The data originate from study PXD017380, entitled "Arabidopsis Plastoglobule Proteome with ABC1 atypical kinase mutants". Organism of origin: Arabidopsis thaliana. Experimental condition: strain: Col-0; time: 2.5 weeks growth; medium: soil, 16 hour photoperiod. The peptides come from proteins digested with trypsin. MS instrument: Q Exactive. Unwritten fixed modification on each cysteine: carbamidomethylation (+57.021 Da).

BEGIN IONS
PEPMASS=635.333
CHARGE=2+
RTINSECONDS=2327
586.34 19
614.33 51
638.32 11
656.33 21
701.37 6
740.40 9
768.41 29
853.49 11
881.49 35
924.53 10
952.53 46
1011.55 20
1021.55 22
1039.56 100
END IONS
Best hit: KGEWLPGLASPD (prob. 85%)
Mods: none
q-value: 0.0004
Neutral mass: 1268.651 Da
Labelled peaks:
  656.33 y7+
  614.33 b5+
  768.41 b7+ +PG
  881.49 b8+ +L
  952.53 b9+ +A
  1039.56 b10+ +S
  638.32 y7-H2O+
  1021.55 b10-H2O+
  853.49 a8+
  924.53 a9+